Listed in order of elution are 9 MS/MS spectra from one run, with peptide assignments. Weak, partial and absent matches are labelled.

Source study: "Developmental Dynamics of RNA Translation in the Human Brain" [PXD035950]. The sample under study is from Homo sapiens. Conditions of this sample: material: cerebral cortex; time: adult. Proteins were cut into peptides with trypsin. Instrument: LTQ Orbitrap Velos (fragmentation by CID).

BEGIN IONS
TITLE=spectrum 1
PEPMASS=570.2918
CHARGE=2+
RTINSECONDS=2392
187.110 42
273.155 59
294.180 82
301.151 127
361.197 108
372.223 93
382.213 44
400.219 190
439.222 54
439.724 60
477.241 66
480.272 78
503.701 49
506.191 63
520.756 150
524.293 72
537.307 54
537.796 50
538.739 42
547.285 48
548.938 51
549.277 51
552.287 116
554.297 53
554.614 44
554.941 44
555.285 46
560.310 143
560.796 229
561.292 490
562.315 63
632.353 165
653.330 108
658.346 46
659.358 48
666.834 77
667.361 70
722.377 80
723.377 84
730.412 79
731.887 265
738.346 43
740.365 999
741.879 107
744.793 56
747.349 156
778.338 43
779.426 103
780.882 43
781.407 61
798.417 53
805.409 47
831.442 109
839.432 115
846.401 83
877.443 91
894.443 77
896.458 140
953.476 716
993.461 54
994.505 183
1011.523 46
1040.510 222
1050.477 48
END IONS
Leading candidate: VSGGVSEMVFK 0.99
Error: -0.2 ppm; Intensity explained: 52%; Cleavages seen: 9 of 10; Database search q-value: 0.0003
Annotated peaks:
* 294.18 = y(2)
* 524.29 = y(4)
* 653.33 = y(5)
* 740.37 = y(6)
* 839.43 = y(7)
* 896.46 = y(8)
* 953.48 = y(9)
* 477.24 = y(9)++
* 1040.51 = y(10)
* 520.76 = y(10)++
* 187.11 = b(2)
* 301.15 = b(4)
* 400.22 = b(5)
* 846.40 = b(9)
* 993.46 = b(10)
* 439.72 = y(8)-H2O++
* 382.21 = b(5)-H2O
* 273.16 = a(4)
* 372.22 = a(5)
* 561.29 = precursor-H2O++

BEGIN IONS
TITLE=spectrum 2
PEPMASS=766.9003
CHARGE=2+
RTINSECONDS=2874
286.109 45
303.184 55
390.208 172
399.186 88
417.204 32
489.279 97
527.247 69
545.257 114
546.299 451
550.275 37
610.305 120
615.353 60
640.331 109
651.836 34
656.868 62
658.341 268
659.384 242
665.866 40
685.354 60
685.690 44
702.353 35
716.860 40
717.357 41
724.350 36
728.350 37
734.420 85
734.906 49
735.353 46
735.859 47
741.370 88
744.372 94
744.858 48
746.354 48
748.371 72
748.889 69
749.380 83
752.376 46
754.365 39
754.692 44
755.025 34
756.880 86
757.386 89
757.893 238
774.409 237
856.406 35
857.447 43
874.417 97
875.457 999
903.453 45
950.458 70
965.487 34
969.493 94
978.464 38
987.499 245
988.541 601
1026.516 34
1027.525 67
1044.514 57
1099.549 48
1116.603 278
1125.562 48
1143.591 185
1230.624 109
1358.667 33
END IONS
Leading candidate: SDTLQITDLGVSGAR 0.99
Error: +1.2 ppm; Intensity explained: 74%; Cleavages seen: 12 of 14; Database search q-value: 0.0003
Annotated peaks:
* 390.21 = y(4)
* 489.28 = y(5)
* 546.30 = y(6)
* 659.38 = y(7)
* 774.41 = y(8)
* 875.46 = y(9)
* 988.54 = y(10)
* 1116.60 = y(11)
* 615.35 = y(12)++
* 665.87 = y(13)++
* 545.26 = b(5)
* 658.34 = b(6)
* 874.42 = b(8)
* 987.50 = b(9)
* 1044.51 = b(10)
* 1143.59 = b(11)
* 1230.62 = b(12)
* 1358.67 = b(14)
* 757.39 = y(8)-NH3
* 857.45 = y(9)-H2O
* 656.87 = y(13)-H2O++
* 399.19 = b(4)-H2O
* 527.25 = b(5)-H2O
* 640.33 = b(6)-H2O
* 741.37 = b(7)-H2O
* 856.41 = b(8)-H2O
* 969.49 = b(9)-H2O
* 1026.52 = b(10)-H2O
* 757.89 = precursor-H2O++

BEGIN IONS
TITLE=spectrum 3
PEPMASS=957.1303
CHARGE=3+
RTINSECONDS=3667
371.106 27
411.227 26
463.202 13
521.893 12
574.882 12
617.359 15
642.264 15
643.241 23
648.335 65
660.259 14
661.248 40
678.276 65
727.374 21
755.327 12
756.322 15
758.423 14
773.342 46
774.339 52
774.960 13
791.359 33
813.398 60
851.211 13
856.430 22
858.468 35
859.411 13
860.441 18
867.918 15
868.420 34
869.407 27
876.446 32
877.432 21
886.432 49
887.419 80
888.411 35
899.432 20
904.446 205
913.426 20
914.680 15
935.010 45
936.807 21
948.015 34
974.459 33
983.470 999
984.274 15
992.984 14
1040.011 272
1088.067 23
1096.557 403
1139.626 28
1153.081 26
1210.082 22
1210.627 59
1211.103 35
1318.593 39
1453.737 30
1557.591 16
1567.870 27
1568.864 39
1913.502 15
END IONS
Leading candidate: SSEM[+15.9949]NILIPQDGDYREFPIPEQFK 0.90
Error: +1.8 ppm; Intensity explained: 75%; Cleavages seen: 8 of 23; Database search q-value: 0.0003
Annotated peaks:
* 648.34 = y(5)
* 858.47 = y(7)
* 1453.74 = y(11)
* 727.37 = y(11)++
* 813.40 = y(13)++
* 983.47 = y(16)++
* 1040.01 = y(17)++
* 1096.56 = y(18)++
* 1153.08 = y(19)++
* 678.28 = b(6)
* 791.36 = b(7)
* 904.45 = b(8)
* 974.46 = y(16)-H2O++
* 660.26 = b(6)-H2O
* 661.25 = b(6)-NH3
* 773.34 = b(7)-H2O
* 774.34 = b(7)-NH3
* 886.43 = b(8)-H2O
* 887.42 = b(8)-NH3
* 859.41 = b(15)-H2O++
* 876.45 = a(8)

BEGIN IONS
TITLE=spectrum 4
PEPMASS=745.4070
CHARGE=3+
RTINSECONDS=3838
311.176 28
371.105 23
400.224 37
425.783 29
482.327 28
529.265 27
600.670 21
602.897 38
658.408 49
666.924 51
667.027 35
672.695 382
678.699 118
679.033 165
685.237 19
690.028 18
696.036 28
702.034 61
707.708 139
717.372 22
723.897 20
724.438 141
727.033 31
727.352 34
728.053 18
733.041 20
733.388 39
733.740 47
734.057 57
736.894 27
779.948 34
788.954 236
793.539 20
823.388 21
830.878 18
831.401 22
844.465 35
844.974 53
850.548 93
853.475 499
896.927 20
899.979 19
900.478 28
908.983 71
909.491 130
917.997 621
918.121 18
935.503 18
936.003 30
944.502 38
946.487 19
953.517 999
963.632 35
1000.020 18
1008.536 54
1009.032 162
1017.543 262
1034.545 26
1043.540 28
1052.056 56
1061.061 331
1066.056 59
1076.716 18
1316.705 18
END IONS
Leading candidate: ISQAEEEDQQLLGHLLLVAK 0.99
Error: +1.7 ppm; Intensity explained: 78%; Cleavages seen: 14 of 19; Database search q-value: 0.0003
Annotated peaks:
* 793.54 = y(7)
* 850.55 = y(8)
* 425.78 = y(8)++
* 963.63 = y(9)
* 482.33 = y(9)++
* 1076.72 = y(10)
* 602.90 = y(11)++
* 666.92 = y(12)++
* 724.44 = y(13)++
* 788.95 = y(14)++
* 853.48 = y(15)++
* 918.00 = y(16)++
* 953.52 = y(17)++
* 1017.54 = y(18)++
* 678.70 = y(18)+++
* 1061.06 = y(19)++
* 707.71 = y(19)+++
* 400.22 = b(4)
* 529.27 = b(5)
* 1009.03 = b(18)++
* 658.41 = y(12)-NH3++
* 779.95 = y(14)-H2O++
* 844.47 = y(15)-H2O++
* 844.97 = y(15)-NH3++
* 908.98 = y(16)-H2O++
* 909.49 = y(16)-NH3++
* 944.50 = y(17)-H2O++
* 1008.54 = y(18)-H2O++
* 1052.06 = y(19)-H2O++
* 1000.02 = b(18)-H2O++
* 679.03 = y(18)+++ iso1

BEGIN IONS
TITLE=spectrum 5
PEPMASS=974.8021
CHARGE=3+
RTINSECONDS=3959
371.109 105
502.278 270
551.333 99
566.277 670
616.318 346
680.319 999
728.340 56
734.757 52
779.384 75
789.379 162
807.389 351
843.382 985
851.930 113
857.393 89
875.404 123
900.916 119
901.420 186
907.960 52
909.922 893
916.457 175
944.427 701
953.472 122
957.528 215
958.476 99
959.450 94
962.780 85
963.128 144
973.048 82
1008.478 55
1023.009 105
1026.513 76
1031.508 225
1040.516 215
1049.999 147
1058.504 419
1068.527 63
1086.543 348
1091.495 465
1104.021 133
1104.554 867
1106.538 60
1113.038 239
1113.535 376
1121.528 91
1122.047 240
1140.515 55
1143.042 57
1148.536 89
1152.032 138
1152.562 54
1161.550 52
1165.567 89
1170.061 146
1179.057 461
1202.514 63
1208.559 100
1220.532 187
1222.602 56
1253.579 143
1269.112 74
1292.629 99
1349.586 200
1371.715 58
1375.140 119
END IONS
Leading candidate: EKYSIGEPTVPSTLAEEFTYNPFM[+15.9949]R 0.90
Error: +1.8 ppm; Intensity explained: 79%; Cleavages seen: 10 of 24; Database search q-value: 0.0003
Annotated peaks:
* 566.28 = y(4)
* 680.32 = y(5)
* 843.38 = y(6)
* 944.43 = y(7)
* 1091.50 = y(8)
* 1220.53 = y(9)
* 1349.59 = y(10)
* 909.92 = y(15)++
* 959.45 = y(16)++
* 1058.50 = y(18)++
* 807.39 = b(7)
* 1104.55 = b(10)
* 851.93 = b(16)++
* 916.46 = b(17)++
* 1040.52 = b(19)++
* 1122.05 = b(20)++
* 1179.06 = b(21)++
* 502.28 = y(4)-CH4SO
* 616.32 = y(5)-CH4SO
* 779.38 = y(6)-CH4SO
* 1202.51 = y(9)-H2O
* 900.92 = y(15)-H2O++
* 901.42 = y(15)-NH3++
* 1026.51 = y(18)-CH4SO++
* 1050.00 = y(18)-NH3++
* 789.38 = b(7)-H2O
* 1086.54 = b(10)-H2O
* 1031.51 = b(19)-H2O++
* 1113.04 = b(20)-H2O++
* 1113.54 = b(20)-NH3++
* 1170.06 = b(21)-H2O++
* 953.47 = precursor-CH4SO+++

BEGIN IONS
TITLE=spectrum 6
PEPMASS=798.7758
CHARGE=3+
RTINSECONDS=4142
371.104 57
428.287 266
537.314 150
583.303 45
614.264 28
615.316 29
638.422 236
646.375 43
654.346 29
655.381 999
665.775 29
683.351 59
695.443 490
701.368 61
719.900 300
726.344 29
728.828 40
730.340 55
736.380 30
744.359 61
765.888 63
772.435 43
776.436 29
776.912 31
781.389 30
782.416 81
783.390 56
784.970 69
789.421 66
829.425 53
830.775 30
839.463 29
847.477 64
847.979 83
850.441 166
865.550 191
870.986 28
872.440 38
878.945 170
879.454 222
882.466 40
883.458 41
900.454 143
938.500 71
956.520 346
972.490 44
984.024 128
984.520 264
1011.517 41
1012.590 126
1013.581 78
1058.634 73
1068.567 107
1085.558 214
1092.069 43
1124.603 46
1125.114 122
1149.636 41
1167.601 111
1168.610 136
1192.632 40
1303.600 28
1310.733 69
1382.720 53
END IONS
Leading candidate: IVSWSQVGVEPSIM[+15.9949]GIGPIPAIK 0.90
Error: +1.1 ppm; Intensity explained: 53%; Cleavages seen: 8 of 22; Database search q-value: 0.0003
Annotated peaks:
* 428.29 = y(4)
* 638.42 = y(6)
* 695.44 = y(7)
* 865.55 = y(9)
* 1012.59 = y(10)
* 655.38 = y(13)++
* 719.90 = y(14)++
* 847.48 = y(17)++
* 701.37 = b(6)
* 956.52 = b(9)
* 1085.56 = b(10)
* 1382.72 = b(13)
* 646.38 = y(13)-H2O++
* 683.35 = b(6)-H2O
* 782.42 = b(7)-H2O
* 938.50 = b(9)-H2O
* 615.32 = internal PSIM[+15.9949]GI
* 847.98 = y(17)++ iso1

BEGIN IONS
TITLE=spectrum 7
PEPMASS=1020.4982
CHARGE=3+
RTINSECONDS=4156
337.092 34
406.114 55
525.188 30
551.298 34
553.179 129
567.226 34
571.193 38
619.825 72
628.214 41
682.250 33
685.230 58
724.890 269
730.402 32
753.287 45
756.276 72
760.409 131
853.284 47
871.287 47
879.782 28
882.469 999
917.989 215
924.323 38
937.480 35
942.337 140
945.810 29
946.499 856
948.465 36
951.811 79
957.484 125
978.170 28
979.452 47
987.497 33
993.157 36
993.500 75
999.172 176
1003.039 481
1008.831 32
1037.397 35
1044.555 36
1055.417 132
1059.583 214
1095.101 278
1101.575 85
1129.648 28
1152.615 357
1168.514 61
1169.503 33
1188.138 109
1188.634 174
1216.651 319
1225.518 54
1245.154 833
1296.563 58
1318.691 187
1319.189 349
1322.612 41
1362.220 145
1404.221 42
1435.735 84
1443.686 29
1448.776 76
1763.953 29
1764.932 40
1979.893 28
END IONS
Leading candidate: [+42.0106]-M[+15.9949]M[+15.9949]SFGGADALLGAPFAPLHGGGSLHYALAR 0.99
Error: -2.1 ppm; Intensity explained: 91%; Cleavages seen: 19 of 29; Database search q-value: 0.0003
Annotated peaks:
* 730.40 = y(6)
* 1044.56 = y(10)
* 1101.58 = y(11)
* 551.30 = y(11)++
* 619.83 = y(12)++
* 1448.78 = y(14)
* 724.89 = y(14)++
* 760.41 = y(15)++
* 1763.95 = y(17)
* 882.47 = y(17)++
* 917.99 = y(18)++
* 946.50 = y(19)++
* 1003.04 = y(20)++
* 1059.58 = y(21)++
* 1095.10 = y(22)++
* 1152.62 = y(23)++
* 1188.14 = y(24)++
* 1216.65 = y(25)++
* 1245.15 = y(26)++
* 1318.69 = y(27)++
* 1362.22 = y(28)++
* 1435.74 = y(29)++
* 957.48 = y(29)+++
* 337.09 = b(2)
* 571.19 = b(4)
* 628.21 = b(5)
* 685.23 = b(6)
* 756.28 = b(7)
* 871.29 = b(8)
* 942.34 = b(9)
* 1055.42 = b(10)
* 1168.51 = b(11)
* 1225.52 = b(12)
* 1296.56 = b(13)
* 937.48 = y(19)-H2O++
* 406.11 = b(3)-H2O
* 553.18 = b(4)-H2O
* 853.28 = b(8)-H2O
* 924.32 = b(9)-H2O
* 1037.40 = b(10)-H2O
* 999.17 = precursor-CH4SO+++
* 1188.63 = y(24)++ iso1
* 1319.19 = y(27)++ iso1

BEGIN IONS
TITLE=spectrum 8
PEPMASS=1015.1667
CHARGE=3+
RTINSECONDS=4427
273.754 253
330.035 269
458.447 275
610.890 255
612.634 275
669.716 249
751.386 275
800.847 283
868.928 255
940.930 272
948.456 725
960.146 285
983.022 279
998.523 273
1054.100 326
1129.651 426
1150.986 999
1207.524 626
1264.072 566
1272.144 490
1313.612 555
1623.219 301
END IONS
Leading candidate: [-17.0265]-QFAPIHAEAPEFMEM[+15.9949]SVEQEILVTGIK 0.30; [-17.0265]-QFAPIHAEAPEFM[+15.9949]EMSVEQEILVTGIK 0.30
The doubt is over which residue is modified.
Annotated peaks for the first candidate:
* 1129.65 = y(10)
* 948.46 = b(9)
* 1150.99 = b(20)++
* 1207.52 = b(21)++
* 1264.07 = b(22)++
* 1313.61 = b(23)++

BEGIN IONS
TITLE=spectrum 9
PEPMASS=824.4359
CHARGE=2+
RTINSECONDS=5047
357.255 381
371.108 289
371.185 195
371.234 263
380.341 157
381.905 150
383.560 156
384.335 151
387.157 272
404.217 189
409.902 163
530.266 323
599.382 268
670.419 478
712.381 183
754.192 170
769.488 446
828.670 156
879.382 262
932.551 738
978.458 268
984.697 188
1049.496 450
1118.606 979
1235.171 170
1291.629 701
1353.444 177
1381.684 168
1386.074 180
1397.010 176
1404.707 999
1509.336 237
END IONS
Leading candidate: [-17.0265]-QLSAFGEYVAEILPK 0.99
Error: +1.0 ppm; Intensity explained: 64%; Cleavages seen: 8 of 14; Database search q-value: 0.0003
Annotated peaks:
* 357.26 = y(3)
* 599.38 = y(5)
* 670.42 = y(6)
* 769.49 = y(7)
* 932.55 = y(8)
* 1118.61 = y(10)
* 712.38 = y(13)++
* 530.27 = b(5)
* 879.38 = b(8)
* 978.46 = b(9)
* 1049.50 = b(10)
* 1291.63 = b(12)
* 1404.71 = b(13)